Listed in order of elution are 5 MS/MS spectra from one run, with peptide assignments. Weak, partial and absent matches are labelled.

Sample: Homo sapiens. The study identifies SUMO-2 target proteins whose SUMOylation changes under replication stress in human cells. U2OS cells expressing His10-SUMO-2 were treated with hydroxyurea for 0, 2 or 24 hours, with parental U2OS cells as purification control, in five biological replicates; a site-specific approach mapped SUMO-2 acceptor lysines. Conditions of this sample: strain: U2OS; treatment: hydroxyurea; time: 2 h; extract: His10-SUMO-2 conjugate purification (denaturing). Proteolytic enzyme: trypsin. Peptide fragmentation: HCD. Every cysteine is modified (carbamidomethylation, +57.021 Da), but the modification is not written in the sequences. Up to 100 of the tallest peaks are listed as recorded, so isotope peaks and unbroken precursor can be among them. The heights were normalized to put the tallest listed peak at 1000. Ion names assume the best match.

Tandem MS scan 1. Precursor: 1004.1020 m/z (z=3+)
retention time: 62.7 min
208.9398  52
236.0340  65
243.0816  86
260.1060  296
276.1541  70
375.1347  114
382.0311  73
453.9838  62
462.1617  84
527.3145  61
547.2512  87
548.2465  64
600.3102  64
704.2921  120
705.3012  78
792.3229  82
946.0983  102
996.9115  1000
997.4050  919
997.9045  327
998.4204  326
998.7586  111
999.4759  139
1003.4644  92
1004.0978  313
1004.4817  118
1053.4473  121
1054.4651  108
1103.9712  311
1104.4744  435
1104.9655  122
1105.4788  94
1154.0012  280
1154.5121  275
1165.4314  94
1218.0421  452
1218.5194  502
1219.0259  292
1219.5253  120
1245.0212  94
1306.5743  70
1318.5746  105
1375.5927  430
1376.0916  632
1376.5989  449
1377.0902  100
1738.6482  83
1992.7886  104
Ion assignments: {"276.15": "y2 +EK", "792.32": "y6", "1165.43": "y9 +DEE", "1992.79": "y16", "996.91": "y16++", "1053.45": "y17++ +L", "1103.97": "y18++ +T", "1218.04": "y20++ +EV", "1375.59": "y23++ +DSL", "260.11": "b2 +MQ", "375.13": "b3 +D", "462.16": "b4 +S", "704.29": "b6 +LE", "243.08": "b2-NH3", "999.48": "b9-H2O", "705.30": "b6 isotope", "997.41": "y16++ isotope", "997.90": "y16++ 2nd isotope", "1104.47": "y18++ isotope", "1376.09": "y23++ isotope", "1376.60": "y23++ 2nd isotope", "1377.09": "y23++ 3rd isotope"}
Suggested sequence: MQDSLEVTLPSKQEEEDEEEEEEEK via the M+1 peak (good)
Mods: none | Protein's organism: Homo sapiens | Residues the ladder does not order: M1-Q2, P10-E16, D17-E19, E24-K25

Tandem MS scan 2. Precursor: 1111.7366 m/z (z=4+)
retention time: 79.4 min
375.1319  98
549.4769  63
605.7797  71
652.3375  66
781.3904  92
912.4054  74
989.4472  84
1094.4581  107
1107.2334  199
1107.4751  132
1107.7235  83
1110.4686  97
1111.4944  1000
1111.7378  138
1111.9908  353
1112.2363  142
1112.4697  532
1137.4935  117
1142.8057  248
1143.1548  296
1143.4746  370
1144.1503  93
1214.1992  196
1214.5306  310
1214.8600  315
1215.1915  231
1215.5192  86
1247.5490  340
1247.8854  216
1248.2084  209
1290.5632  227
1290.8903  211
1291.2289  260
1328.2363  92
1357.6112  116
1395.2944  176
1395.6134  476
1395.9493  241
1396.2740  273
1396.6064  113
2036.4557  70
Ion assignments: {"652.34": "y5", "781.39": "y6 +E", "1142.81": "y28+++", "1214.20": "y30+++ +TL", "1395.29": "y35+++", "375.13": "b3 +MQD", "1107.23": "prec-NH3++++", "1107.48": "prec-NH3++++ isotope", "1107.72": "prec-NH3++++ 2nd isotope", "1214.53": "y30+++ isotope", "1214.86": "y30+++ 2nd isotope", "1215.19": "y30+++ 3rd isotope"}
Suggested sequence: MQDSLEVTLPSKQEEEDEEEEEEEKDQPAEMEYLNSR via the M+1 peak (tentative)

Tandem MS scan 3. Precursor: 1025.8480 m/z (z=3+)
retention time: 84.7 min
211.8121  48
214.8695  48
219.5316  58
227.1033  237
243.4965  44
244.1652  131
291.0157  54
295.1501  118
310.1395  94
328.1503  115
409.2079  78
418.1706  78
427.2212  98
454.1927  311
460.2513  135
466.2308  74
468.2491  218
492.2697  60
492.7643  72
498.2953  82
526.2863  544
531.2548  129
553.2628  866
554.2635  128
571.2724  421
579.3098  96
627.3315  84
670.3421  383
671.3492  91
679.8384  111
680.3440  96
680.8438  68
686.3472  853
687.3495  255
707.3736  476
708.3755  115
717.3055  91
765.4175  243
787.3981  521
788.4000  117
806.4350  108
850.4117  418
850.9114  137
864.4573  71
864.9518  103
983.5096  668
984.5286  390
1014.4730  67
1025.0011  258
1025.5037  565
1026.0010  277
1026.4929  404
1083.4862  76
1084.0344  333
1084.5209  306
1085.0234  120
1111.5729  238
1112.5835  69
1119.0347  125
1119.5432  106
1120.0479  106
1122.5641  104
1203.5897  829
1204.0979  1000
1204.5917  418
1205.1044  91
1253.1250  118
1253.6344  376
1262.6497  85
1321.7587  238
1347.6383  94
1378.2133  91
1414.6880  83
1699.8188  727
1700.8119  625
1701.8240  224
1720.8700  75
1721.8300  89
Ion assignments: {"460.25": "y4", "295.15": "y5++ +E", "686.35": "y6 +P", "787.40": "y7 +T", "983.51": "y9 +PV", "492.27": "y9++", "1111.57": "y10 +Q", "1414.69": "y13 +STD", "1699.82": "y16 +PST", "850.41": "y16++", "1084.03": "y20++", "1203.59": "y23++ +PAA", "1253.13": "y24++ +V", "571.27": "b5", "670.34": "b6 +V", "454.19": "b4-H2O", "553.26": "b5-H2O", "227.10": "internal PE", "310.14": "internal PET-H2O", "328.15": "internal PET", "427.22": "internal PETV", "466.23": "internal PAAPE", "468.25": "internal PELQ", "526.29": "internal PETVV", "579.31": "internal PAAPEL", "554.26": "b5-H2O isotope", "671.35": "b6 isotope", "687.35": "y6 isotope", "788.40": "y7 isotope", "850.91": "y16++ isotope", "1112.58": "y10 isotope", "1204.10": "y23++ isotope", "1204.59": "y23++ 2nd isotope", "1700.81": "y16 isotope", "1701.82": "y16 2nd isotope"}
Suggested sequence: [Carbamyl]-TPETVVPAAPELQPSTSTDQPVTPEPTSR (good)
Mods: carbamylation on the N-terminus | Protein's organism: Homo sapiens | Residues the ladder does not order: T1-V5, P7-A9, P10-Q13, P14-T16, S17-D19, P21-V22, P26-R29

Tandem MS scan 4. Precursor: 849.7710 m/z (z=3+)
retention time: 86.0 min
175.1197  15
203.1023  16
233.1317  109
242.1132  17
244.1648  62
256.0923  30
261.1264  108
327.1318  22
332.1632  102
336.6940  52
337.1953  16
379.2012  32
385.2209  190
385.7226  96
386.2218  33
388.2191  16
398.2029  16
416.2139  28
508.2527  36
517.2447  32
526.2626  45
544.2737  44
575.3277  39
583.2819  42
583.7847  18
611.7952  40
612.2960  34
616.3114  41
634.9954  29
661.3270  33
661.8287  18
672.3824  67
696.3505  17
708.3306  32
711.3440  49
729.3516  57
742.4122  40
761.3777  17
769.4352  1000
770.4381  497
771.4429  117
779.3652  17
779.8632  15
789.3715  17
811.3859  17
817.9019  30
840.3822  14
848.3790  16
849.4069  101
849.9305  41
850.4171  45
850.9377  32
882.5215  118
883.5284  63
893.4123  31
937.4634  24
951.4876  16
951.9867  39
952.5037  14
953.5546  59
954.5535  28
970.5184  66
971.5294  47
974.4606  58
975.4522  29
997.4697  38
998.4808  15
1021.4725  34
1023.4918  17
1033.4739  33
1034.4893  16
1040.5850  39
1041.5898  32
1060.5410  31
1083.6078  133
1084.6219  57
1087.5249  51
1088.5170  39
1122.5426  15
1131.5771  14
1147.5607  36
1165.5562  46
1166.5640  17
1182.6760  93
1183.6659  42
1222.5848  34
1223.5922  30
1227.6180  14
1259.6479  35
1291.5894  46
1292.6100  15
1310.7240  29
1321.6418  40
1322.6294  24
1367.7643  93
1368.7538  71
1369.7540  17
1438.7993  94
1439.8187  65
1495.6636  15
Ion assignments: {"175.12": "y1 +R", "575.33": "y5", "672.38": "y6 +P", "336.69": "y6++", "769.44": "y7 +P", "385.22": "y7++", "882.52": "y8 +L", "953.55": "y9 +A", "1040.59": "y10 +S", "416.21": "b5", "544.27": "b7 +GA", "729.35": "b10 +GGA", "997.47": "b14", "1165.56": "b16 +PA", "1222.58": "b17 +G", "1321.64": "b18 +V", "398.20": "b5-H2O", "526.26": "b7-H2O", "583.28": "b8-H2O", "711.34": "b10-H2O", "1147.56": "b16-H2O", "388.22": "a5", "337.20": "y6++ isotope", "385.72": "y7++ isotope", "386.22": "y7++ 2nd isotope", "770.44": "y7 isotope", "771.44": "y7 2nd isotope", "883.53": "y8 isotope", "954.55": "y9 isotope", "998.48": "b14 isotope", "1041.59": "y10 isotope", "1166.56": "b16 isotope", "1223.59": "b17 isotope"}
Suggested sequence: GSTGLGAGGAGPGGPAGVDASALPPPVGFR (firm)
Mods: none | Protein's organism: Homo sapiens | Residues the ladder does not order: G1-L5, G6-A7, G8-A10, G11-G14, P15-A16, D19-A20, P26-F29

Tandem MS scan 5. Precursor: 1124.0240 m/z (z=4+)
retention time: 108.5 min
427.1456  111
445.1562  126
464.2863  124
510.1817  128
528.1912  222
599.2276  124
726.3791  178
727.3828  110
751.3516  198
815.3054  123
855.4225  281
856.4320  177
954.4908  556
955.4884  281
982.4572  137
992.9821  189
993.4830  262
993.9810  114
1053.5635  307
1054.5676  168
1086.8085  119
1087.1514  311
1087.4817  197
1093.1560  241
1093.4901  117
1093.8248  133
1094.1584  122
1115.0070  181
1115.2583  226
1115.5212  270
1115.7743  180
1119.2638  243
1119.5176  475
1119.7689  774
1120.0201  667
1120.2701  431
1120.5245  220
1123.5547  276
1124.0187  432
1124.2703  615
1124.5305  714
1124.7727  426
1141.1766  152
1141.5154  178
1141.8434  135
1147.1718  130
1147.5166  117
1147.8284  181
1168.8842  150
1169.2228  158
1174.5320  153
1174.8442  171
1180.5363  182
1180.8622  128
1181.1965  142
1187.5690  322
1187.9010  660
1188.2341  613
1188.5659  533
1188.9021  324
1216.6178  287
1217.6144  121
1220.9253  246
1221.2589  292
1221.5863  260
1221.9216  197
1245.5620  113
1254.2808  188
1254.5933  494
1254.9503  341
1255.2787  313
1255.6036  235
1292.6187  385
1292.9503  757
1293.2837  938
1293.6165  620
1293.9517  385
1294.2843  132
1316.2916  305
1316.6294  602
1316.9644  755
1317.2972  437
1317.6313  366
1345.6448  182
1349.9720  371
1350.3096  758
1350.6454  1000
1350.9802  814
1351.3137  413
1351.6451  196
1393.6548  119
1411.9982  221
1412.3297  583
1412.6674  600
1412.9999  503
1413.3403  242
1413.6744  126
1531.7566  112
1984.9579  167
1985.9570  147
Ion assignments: {"464.29": "y4", "726.38": "y6 +FD", "855.42": "y7 +E", "954.49": "y8 +V", "1053.56": "y9 +V", "1216.62": "y10 +Y", "1345.64": "y11 +E", "1984.96": "y17", "992.98": "y17++", "1187.57": "y30+++", "1254.28": "y32+++ +TV", "1292.62": "y33+++ +D", "1316.29": "y34+++ +A", "1349.97": "y35+++ +T", "1412.00": "y37+++ +GE", "445.16": "b4", "1147.17": "b30+++", "427.15": "b4-H2O", "528.19": "b5-H2O", "599.23": "b6-H2O", "815.31": "b8-H2O", "1245.56": "b22-H2O++", "1119.26": "prec-H2O++++", "1119.52": "prec-NH3++++", "727.38": "y6 isotope", "856.43": "y7 isotope", "955.49": "y8 isotope", "993.48": "y17++ isotope", "993.98": "y17++ 2nd isotope", "1054.57": "y9 isotope", "1119.77": "prec-NH3++++ isotope", "1120.02": "prec-NH3++++ 2nd isotope", "1120.27": "prec-NH3++++ 3rd isotope", "1187.90": "y30+++ isotope", "1188.23": "y30+++ 2nd isotope", "1188.57": "y30+++ 3rd isotope", "1217.61": "y10 isotope", "1292.95": "y33+++ isotope", "1293.28": "y33+++ 2nd isotope", "1293.62": "y33+++ 3rd isotope", "1316.63": "y34+++ isotope", "1316.96": "y34+++ 2nd isotope", "1317.30": "y34+++ 3rd isotope", "1350.31": "y35+++ isotope", "1350.65": "y35+++ 2nd isotope", "1350.98": "y35+++ 3rd isotope", "1412.33": "y37+++ isotope", "1412.67": "y37+++ 2nd isotope", "1413.00": "y37+++ 3rd isotope", "1985.96": "y17 isotope"}
Suggested sequence: EEGETADTVGCCSLRVEHINLHPELDGQEYVVEFDFLGK via the M+1 peak (good)
Mods: only the fixed ones | Protein's organism: Homo sapiens | Residues the ladder does not order: G3-E4, T8-V9, G10-H22, P23-Q28, F34-D35, F36-K39